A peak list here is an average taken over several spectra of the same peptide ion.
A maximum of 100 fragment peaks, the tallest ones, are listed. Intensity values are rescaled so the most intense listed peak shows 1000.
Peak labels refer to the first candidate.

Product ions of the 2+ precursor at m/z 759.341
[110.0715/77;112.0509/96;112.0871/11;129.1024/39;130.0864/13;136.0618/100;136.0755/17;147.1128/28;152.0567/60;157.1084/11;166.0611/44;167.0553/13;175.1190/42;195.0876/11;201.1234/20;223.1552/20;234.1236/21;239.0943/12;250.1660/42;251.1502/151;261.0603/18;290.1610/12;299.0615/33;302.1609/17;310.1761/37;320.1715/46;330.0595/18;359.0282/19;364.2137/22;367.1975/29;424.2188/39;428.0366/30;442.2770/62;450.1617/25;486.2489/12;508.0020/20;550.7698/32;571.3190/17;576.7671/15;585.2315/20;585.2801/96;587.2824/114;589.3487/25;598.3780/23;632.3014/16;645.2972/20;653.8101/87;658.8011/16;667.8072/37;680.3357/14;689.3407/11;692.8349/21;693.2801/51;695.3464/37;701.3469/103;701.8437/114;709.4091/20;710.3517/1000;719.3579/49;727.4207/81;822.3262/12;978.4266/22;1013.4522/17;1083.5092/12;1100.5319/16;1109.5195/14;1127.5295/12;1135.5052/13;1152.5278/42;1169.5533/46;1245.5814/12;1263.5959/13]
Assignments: y1 +R (175.12), y4 +PIG (442.28), y5 +R (598.38), y6 +E (727.42), y6++ (364.21), y8++ +ED (486.25), y9 +E (1100.53), y9++ (550.77), b2 +IH (251.15), y1-H2O (157.11), y6-H2O (709.41), y9-NH3 (1083.51), y10-H3PO4 (1169.55), y10-H3PO4++ (585.28), y11-H3PO4++ (653.81), b3-H3PO4 (320.17), b6-H3PO4 (693.28), b7-H3PO4 (822.33), b8-H3PO4 (978.43), b11-H3PO4 (1245.58), a2 (223.16), precursor-H3PO4++ (710.35), imm(H) (110.07), imm(R-NH3) (112.09)
Proposed sequence: IHS[+79.9663]EEDERPIGR (prob. 0.99)
Chemical formula: C59H97N20O25P
Share of listed intensity explained: 56%
Cleavages seen: 7 of 11
Protein: DNA-directed RNA polymerase subunit alpha (rpoA, P0A7Z4)
Residues: 159-170
Species: Escherichia coli
Order not fixed by the main ion series: I1-H2, E5-D6, P9-G11

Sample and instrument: Source organism: Escherichia coli. Precursor fragmentation: HCD.